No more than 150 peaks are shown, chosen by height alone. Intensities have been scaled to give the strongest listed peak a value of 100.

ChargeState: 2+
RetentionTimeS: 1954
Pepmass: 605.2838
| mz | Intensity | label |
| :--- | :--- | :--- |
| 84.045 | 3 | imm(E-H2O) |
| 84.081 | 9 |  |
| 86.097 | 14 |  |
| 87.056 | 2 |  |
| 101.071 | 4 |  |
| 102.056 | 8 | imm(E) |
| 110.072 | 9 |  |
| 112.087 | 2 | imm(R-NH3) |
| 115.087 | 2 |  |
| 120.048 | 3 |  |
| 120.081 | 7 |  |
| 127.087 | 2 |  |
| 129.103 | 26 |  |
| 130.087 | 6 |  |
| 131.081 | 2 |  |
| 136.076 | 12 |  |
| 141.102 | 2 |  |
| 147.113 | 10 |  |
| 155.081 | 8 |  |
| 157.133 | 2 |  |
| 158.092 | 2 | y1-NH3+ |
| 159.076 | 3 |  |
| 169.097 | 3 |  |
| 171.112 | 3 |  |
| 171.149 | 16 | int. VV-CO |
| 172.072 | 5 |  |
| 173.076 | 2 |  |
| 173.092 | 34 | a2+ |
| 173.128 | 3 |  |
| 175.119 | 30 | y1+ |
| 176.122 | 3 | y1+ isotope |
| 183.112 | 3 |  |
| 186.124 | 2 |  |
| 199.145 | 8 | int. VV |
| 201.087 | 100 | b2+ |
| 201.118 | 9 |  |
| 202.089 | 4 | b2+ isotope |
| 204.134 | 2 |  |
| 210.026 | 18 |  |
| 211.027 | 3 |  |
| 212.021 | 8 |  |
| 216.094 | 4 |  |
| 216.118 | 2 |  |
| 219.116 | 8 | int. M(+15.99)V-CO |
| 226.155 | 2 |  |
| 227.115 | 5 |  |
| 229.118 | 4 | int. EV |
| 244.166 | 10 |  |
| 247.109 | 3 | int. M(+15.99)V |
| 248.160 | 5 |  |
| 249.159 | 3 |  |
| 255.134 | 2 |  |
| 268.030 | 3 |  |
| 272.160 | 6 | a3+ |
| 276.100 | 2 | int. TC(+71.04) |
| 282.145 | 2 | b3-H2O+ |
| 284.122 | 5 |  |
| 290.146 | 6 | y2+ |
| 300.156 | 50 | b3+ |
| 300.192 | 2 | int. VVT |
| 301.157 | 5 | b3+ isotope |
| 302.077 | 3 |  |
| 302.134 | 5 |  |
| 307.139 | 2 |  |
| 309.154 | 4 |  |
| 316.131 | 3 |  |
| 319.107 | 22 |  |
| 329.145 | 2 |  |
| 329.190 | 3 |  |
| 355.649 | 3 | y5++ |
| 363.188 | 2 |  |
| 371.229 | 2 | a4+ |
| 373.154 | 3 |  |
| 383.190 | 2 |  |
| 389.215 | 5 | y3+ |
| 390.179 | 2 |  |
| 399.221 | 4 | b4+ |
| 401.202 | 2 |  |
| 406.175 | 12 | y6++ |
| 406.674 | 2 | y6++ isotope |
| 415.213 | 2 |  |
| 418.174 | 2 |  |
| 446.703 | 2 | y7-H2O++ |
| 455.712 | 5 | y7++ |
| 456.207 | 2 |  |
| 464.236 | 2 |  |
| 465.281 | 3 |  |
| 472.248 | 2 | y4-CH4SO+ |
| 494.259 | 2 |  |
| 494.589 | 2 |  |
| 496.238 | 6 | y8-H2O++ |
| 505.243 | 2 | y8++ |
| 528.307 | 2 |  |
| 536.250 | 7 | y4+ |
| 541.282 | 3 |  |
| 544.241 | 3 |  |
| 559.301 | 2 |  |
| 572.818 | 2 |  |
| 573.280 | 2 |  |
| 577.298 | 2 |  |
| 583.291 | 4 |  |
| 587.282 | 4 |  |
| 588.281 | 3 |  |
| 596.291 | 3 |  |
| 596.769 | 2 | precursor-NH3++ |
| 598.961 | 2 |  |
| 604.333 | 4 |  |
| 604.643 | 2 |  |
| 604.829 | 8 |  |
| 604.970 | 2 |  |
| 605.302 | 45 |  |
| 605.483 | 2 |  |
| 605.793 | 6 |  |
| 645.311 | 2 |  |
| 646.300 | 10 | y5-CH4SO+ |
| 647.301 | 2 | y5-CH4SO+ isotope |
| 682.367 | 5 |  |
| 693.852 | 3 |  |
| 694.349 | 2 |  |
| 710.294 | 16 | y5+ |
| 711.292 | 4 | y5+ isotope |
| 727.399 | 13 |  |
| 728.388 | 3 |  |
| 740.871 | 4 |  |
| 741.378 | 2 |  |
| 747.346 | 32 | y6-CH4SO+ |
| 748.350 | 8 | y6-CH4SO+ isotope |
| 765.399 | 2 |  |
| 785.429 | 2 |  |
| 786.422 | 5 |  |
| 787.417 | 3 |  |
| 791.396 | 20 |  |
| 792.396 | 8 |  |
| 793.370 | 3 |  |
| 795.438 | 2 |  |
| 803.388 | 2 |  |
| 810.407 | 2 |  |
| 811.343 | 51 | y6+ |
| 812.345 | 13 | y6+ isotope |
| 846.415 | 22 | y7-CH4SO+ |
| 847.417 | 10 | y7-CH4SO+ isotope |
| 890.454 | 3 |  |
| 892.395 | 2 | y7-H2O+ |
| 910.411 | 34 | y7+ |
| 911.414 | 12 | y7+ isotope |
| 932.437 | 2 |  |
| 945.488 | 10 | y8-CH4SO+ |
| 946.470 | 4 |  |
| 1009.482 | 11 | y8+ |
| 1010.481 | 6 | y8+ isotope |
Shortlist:
1. AEVVTC(+71.04)M(+15.99)VDR (90%)
Modified residues: propionamide on C6 and oxidation on M7 | Bond coverage: 8 of 9 | From protein: Mannitol 1-phosphate dehydrogenase (MPDH1, D7FMJ8) | Protein positions: 290-299 | Taxon: Ectocarpus siliculosus | Order not shown by the fragments: A1-E2

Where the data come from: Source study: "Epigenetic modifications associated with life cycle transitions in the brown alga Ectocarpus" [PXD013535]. The biological source of the sample is Ectocarpus siliculosus. Sample details: strain: Ec32; material: histones from isolated nuclei; extract: acid-extracted histones, SDS-PAGE gel band, protease digest. Protein digestion was performed with trypsin. Data were collected with HCD fragmentation on Q Exactive HF-X.